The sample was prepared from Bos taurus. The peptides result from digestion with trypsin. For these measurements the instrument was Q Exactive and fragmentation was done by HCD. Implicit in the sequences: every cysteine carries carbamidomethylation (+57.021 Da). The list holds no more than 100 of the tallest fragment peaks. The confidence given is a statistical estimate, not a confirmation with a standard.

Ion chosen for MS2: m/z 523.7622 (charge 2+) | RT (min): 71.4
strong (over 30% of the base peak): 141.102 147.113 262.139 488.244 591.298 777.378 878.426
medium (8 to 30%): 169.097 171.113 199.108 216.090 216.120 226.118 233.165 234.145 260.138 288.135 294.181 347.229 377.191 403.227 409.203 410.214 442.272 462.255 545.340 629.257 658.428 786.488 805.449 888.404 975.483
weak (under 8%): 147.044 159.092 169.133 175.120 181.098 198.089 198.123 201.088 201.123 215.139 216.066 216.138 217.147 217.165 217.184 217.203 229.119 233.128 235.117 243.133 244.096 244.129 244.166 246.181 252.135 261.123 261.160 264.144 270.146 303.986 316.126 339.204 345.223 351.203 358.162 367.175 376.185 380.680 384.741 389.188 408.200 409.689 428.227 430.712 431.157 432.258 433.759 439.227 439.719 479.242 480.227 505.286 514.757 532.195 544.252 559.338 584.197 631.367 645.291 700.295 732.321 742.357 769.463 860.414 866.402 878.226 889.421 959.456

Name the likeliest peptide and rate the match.
APTWEDLSK
Probability: 99%

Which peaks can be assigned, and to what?
141.102	a_2
147.113	y_1
159.092	Imm-W
169.097	b_2
171.113	int PT-CO
181.098	int PT-H2O
199.108	int PT
201.123	int LS
229.119	int DL
234.145	y_2
252.135	b_3-H2O
260.138	int TW-CO
270.146	b_3
288.135	int TW
347.229	y_3
358.162	int EDL
380.680	y_6-NH3(2+)
389.188	y_6(2+)
430.712	y_7-H2O(2+)
431.157	int WED
439.719	y_7(2+)
462.255	y_4
479.242	y_8-H2O(2+)
488.244	y_8(2+)
514.757	precursor-H2O(2+)
591.298	y_5
629.257	int PTWED
700.295	b_6
777.378	y_6
860.414	y_7-H2O
878.426	y_7
975.483	y_8

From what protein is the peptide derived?
Thioredoxin domain-containing protein 5 (TXNDC5, A0A3Q1LUG9), residues 362 to 370.

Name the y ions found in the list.
y1, y2, y3, y4, y5, y6, y7 and y8.

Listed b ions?
b2, b3 and b6.

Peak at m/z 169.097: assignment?
The annotation at m/z 169.097 is b_2, which stands for the first 2 residues (AP), charge 1+.